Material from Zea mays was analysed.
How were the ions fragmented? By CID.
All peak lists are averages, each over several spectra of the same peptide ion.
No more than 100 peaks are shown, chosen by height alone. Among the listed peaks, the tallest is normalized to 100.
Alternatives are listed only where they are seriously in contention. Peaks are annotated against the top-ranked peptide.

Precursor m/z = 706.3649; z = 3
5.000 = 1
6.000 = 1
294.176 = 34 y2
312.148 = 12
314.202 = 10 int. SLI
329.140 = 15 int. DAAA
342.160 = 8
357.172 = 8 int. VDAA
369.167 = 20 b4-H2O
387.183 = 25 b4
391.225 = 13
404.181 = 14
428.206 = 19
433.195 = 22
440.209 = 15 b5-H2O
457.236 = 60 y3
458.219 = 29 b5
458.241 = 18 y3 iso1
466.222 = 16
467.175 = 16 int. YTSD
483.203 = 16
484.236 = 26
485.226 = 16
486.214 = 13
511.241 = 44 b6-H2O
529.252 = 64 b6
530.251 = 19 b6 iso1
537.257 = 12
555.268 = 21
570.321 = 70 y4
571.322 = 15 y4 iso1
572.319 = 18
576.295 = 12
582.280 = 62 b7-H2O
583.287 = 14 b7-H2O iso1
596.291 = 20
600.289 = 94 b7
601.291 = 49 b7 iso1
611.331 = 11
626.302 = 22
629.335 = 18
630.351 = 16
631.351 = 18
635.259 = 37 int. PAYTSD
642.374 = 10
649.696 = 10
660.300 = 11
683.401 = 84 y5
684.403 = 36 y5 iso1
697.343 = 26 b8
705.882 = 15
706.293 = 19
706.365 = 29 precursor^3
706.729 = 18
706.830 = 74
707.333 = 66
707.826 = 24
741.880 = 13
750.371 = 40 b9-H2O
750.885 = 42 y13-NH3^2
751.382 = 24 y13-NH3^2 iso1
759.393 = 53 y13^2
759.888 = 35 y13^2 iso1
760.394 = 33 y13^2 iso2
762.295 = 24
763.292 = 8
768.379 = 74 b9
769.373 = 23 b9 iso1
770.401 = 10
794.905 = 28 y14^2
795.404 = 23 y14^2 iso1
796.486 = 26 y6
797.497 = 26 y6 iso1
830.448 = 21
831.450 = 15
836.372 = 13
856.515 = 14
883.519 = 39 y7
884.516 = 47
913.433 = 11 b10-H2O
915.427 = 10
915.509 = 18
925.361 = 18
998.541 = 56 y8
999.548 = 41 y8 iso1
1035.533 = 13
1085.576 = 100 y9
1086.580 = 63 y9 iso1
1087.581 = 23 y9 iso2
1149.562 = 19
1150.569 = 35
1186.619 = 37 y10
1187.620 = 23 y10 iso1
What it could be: {"ATVDAAAPAYTSDSLILYFK": 0.99}
PTMs: none
Theoretical neutral mass: 2116.0728 Da
Bond coverage: 15 of 19
Order taken from the database: A1-D4, F19-K20